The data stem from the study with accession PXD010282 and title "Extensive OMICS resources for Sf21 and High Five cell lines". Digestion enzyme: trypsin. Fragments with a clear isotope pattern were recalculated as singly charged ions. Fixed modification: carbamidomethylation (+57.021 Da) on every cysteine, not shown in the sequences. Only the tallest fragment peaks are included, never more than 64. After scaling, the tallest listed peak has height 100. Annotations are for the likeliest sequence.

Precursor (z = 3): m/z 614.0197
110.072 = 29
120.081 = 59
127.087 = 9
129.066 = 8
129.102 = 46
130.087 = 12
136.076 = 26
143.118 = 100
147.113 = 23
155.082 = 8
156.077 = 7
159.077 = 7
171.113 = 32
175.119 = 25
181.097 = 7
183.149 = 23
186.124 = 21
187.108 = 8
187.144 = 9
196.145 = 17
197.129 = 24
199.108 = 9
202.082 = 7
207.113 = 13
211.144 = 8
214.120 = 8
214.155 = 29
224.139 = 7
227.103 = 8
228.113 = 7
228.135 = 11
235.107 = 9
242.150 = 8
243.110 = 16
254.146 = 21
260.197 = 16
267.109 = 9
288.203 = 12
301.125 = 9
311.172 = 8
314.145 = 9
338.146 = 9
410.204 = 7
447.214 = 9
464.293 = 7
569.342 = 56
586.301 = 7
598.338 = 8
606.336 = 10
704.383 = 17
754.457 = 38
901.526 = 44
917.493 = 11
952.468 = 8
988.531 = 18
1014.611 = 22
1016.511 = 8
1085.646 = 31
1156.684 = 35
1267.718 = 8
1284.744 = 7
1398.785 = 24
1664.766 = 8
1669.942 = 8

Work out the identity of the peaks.
y1: 175.119
y2: 288.203
y5: 569.342
y7: 754.457
y8: 901.526
y9: 1014.611
y10: 1085.646
y11: 1156.684
y12: 1284.744
y13: 1398.785
y16: 1669.942
b2: 171.113
b3: 228.135
y12-NH3: 1267.718
b4-H2O: 311.172
a2: 143.118
GT internal: 159.077
PL-CO internal: 183.149
GK internal: 186.124
PL internal: 211.144
NQ internal: 243.110
NQA internal: 314.145
F immonium: 120.081

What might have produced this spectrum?
AVGTINQAALFGKPSPLR 0.99

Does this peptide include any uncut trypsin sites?
There are none.